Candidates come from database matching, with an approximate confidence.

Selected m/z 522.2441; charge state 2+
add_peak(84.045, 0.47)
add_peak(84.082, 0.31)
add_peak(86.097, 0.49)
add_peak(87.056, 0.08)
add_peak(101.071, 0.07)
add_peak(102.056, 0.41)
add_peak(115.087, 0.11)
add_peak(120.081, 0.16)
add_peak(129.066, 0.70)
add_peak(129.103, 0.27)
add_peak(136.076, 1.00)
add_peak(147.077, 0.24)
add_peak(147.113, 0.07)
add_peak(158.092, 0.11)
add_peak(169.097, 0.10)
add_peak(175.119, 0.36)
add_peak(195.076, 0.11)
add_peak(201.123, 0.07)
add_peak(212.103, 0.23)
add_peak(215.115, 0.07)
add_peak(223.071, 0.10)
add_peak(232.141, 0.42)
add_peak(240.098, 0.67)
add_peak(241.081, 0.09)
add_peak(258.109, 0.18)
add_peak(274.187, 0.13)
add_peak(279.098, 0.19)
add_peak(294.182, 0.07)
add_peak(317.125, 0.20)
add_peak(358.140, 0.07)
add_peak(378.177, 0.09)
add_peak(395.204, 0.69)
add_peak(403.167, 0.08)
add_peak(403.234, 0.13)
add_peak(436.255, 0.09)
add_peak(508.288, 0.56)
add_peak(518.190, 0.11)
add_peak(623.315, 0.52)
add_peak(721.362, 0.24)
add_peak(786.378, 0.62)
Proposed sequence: EQYDIYGR, probability 0.99
Mods: none; Molecular formula: C46H66N12O16; Share of listed intensity explained: 67%; Species: Myxococcus xanthus; Stretches of unproven order: E1-Q2
Peak annotations: 84.045 imm. E-H2O; 86.097 imm. L/I; 101.071 imm. Q; 102.056 a1; 136.076 imm. Y; 158.092 y1-NH3; 175.119 y1; 215.115 y2-NH3; 232.141 y2; 240.098 b2-H2O; 241.081 b2-NH3; 258.109 b2; 279.098 int(YD); 378.177 y3-NH3; 395.204 y3; 508.288 y4; 518.190 b4-H2O; 623.315 y5; 786.378 y6

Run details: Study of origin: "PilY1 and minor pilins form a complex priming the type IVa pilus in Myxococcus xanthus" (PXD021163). Organism(s): Myxococcus xanthus DK 1622. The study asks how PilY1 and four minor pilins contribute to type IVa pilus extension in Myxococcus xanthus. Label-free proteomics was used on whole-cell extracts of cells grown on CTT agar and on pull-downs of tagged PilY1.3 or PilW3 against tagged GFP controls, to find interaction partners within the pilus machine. Experimental condition: strain: DK1622 derivative. The sample was digested using trypsin. Which instrument? Q Exactive.